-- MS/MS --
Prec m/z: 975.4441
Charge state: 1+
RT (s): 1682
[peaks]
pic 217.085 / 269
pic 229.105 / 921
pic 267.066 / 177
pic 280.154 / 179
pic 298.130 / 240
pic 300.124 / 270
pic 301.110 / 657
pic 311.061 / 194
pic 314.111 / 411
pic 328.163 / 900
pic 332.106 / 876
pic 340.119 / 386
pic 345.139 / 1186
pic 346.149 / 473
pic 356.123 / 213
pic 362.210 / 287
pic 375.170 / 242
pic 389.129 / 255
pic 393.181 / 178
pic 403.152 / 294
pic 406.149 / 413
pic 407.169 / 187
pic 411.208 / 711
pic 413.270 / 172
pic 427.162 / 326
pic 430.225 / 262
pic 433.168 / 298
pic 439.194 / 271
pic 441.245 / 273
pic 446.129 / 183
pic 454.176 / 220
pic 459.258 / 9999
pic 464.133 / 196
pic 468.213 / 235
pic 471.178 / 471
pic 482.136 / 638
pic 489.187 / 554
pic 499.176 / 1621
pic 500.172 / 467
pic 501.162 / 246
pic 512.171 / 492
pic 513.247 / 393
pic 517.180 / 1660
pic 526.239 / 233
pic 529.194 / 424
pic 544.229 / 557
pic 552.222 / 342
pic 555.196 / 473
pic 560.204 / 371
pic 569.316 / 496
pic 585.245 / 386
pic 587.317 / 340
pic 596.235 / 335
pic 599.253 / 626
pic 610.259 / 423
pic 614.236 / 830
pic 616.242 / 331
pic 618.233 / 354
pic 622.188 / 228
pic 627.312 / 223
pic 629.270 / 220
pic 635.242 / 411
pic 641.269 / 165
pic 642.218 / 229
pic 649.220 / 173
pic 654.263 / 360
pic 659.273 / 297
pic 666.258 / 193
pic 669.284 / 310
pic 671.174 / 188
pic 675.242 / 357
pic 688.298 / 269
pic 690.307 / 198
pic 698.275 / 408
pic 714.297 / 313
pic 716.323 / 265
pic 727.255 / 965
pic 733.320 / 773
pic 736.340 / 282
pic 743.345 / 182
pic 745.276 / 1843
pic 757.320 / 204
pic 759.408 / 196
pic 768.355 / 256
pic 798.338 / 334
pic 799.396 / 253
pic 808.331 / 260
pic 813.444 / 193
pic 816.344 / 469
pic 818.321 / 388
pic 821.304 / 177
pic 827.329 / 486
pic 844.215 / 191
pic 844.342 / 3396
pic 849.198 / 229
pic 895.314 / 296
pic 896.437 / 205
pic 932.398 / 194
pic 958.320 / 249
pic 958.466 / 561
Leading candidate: SEDGQPMVL (near certain, 99%)
PTMs: none
Calculated monoisotopic mass: 974.4379 Da
Precursor error: -1.1 ppm
Intensity explained: 50%
Bonds covered: 6 of 8
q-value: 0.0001
Protein match: Lysine-specific demethylase 3B (KDM3B, Q7LBC6)
Fragment matches: 301.110 int DGQ, 328.163 int PMV, 332.106 b3, 362.210 y3, 389.129 b4, 441.245 y4-H2O, 459.258 y4, 489.187 a5, 499.176 b5-H2O, 500.172 b5-H2O isotope, 517.180 b5, 587.317 y5, 596.235 b6-H2O, 614.236 b6, 627.312 y6-NH3, 727.255 b7-H2O, 745.276 b7, 816.344 a8, 827.329 b8-NH3, 844.342 b8

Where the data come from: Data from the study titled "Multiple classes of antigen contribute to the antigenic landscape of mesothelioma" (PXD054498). The specimen is from Homo sapiens. Sample conditions: material: pleural effusion cells; clinical group: epithelioid malignant pleural mesothelioma; extract: HLA class I peptides (W6/32 immunoprecipitation). Proteolytic digestion was not part of the sample preparation. Spectrometer: Bruker Daltonics timsTOF series.